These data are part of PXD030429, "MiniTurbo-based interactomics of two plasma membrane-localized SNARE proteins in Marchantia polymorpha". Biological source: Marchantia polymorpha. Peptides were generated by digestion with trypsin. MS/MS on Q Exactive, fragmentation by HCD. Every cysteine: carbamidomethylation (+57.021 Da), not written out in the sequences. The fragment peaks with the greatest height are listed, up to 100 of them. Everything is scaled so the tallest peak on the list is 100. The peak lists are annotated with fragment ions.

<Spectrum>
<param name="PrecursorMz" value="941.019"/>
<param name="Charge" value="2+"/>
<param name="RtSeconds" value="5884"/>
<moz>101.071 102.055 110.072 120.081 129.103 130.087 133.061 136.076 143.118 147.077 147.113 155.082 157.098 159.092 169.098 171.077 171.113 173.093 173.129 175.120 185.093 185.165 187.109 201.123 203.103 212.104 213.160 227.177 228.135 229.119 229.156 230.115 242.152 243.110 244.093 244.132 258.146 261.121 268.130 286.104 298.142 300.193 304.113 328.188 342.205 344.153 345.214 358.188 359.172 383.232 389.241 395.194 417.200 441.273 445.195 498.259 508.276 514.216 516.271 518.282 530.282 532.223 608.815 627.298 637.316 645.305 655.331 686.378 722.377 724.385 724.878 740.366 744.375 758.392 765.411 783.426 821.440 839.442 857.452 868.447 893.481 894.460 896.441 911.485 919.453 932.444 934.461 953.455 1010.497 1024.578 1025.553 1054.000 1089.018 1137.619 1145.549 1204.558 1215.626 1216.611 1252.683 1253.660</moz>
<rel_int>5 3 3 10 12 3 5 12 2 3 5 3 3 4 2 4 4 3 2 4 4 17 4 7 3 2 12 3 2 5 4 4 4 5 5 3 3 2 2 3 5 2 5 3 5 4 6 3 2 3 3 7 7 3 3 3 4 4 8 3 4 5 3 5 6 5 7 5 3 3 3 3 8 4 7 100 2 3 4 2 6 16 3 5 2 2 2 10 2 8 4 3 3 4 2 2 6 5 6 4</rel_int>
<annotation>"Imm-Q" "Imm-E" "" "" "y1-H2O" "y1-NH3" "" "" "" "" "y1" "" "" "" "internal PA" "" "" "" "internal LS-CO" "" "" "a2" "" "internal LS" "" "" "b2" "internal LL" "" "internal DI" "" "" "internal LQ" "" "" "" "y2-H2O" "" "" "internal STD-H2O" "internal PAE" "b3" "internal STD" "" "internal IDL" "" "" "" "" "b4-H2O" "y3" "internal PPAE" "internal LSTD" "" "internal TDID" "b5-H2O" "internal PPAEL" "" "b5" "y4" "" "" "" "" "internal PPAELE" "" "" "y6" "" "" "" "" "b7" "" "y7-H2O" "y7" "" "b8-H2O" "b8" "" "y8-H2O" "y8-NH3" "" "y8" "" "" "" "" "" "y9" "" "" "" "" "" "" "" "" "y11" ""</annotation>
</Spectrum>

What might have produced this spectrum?
VLSTDIDLLQPPAELEK
Match confidence: confident, 99%
Other contenders: none found

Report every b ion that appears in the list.
b2, b3, b5, b7 and b8.

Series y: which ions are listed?
y1, y3, y4, y6, y7, y8, y9 and y11.

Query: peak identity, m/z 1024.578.
Ion: y9. m/z: 1024.578. Corresponds to the last 9 residues (LQPPAELEK), charge 1+.